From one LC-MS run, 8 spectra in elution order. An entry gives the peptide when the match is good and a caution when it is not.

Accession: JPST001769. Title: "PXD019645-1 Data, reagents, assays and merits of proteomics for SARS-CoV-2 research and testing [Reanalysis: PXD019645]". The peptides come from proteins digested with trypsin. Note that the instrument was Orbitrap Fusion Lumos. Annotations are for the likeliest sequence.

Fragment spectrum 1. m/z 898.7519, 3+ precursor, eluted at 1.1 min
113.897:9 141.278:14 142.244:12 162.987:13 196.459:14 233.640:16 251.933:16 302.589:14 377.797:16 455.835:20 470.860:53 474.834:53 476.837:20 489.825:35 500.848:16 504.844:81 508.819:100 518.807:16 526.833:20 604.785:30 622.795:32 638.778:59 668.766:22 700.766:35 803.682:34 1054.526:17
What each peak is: none
Sequences that fit: none found

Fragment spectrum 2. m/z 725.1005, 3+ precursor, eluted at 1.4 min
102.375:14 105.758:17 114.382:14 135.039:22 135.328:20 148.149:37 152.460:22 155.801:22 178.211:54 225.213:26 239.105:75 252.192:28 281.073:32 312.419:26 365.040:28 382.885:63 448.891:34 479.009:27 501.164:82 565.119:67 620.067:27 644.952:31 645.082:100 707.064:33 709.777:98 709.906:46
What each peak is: none
Sequences that fit: not identified

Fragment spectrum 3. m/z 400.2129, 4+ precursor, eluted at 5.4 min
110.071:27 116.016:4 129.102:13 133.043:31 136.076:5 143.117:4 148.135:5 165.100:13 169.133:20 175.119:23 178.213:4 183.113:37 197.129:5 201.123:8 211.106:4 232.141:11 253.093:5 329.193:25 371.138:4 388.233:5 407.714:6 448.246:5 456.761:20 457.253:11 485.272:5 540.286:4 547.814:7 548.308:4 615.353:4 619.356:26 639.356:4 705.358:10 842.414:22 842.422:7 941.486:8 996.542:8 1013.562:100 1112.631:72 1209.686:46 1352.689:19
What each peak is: 175.119 = y1 +R, 619.356 = y5, 388.233 = y6++ +R, 456.761 = y7++ +H, 1013.562 = y8 +T, 1112.631 = y9 +V, 1209.686 = y10 +P, 448.246 = y7-NH3++, 996.542 = y8-NH3, 547.814 = y9-H2O++, 548.308 = y9-NH3++, 1352.689 = y11-NH3, 211.106 = b2-H2O, 371.138 = b3-H2O, 201.123 = a2, 169.133 = int. PV-CO, 197.129 = int. PV, 110.071 = H immonium, 133.043 = C(cam) immonium, 136.076 = Y immonium
Sequences that fit:
* EVC(+57.02)PVTHRPALYR (confidence 98%)
Intensity explained: 69%
Residues the ladder does not order: E1-C3, P9-Y12

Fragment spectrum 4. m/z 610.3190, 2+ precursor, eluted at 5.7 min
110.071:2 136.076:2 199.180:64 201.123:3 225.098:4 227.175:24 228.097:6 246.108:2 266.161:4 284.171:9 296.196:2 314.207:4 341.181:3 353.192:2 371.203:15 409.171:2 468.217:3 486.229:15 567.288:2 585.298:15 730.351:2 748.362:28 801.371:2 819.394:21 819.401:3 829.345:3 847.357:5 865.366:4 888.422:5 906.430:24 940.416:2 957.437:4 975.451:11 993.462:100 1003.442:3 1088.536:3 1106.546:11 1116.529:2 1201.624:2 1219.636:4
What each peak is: none
Sequences that fit: no peptide assigned

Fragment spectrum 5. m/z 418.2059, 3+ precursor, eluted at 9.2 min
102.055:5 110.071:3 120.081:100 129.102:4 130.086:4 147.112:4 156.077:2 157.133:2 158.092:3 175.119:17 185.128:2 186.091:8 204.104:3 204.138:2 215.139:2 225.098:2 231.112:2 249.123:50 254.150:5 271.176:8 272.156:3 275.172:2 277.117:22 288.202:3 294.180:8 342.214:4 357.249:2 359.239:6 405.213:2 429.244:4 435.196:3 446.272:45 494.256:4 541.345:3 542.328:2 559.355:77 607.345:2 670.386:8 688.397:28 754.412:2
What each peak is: none
Sequences that fit: no confident match

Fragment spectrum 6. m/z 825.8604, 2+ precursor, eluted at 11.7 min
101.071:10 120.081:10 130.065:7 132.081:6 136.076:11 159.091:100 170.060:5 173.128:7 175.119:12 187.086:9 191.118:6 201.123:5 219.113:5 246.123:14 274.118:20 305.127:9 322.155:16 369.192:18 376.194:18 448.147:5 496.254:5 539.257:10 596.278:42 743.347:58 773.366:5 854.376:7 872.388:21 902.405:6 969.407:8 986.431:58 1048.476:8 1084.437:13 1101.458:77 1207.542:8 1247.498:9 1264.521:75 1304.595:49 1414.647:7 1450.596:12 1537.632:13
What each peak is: none
Sequences that fit: not identified

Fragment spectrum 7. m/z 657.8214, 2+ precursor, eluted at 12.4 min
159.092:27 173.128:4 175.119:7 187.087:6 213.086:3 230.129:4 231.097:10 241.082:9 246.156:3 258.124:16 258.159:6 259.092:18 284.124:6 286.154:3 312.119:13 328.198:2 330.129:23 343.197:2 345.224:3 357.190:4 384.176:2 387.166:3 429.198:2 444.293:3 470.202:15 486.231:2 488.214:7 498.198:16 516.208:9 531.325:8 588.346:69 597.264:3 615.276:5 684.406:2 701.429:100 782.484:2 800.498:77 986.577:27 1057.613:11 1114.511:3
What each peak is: 175.119 = y1 +R, 246.156 = y2 +A, 1114.511 = y9, 173.128 = a2
Sequences that fit:
* SIDLDNYFTAR (confidence 30%)
* EEAGLRGPEEAR via the M+1 peak (confidence 15%)
* anything else (confidence 55%)
More than one sequence is compatible with the scan.

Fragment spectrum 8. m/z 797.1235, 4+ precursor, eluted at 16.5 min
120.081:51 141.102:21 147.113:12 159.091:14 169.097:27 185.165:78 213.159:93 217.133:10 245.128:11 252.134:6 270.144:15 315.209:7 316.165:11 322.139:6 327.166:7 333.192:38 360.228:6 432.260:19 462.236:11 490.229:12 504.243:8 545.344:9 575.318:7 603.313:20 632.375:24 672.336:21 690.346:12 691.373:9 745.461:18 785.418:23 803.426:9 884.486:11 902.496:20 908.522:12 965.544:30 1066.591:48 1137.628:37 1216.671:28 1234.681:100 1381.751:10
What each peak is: none
Sequences that fit: no reliable match